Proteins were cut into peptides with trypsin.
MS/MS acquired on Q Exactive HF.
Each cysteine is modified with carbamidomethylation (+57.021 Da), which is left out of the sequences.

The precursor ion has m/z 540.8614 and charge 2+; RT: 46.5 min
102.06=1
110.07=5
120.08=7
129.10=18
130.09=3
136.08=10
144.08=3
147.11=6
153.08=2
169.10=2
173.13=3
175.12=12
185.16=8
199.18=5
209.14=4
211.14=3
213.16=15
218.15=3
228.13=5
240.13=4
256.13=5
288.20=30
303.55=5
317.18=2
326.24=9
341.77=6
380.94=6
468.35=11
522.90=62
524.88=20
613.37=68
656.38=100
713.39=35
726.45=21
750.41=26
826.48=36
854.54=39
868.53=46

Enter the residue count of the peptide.
It has 9 residues.

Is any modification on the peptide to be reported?
Modifications to report: none.

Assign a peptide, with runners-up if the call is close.
IIKIPIDIR
Reliability: high

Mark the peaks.
m/z 613.37: y5
m/z 854.54: y7
m/z 288.20: y2
m/z 726.45: y6
m/z 175.12: y1
m/z 199.18: a2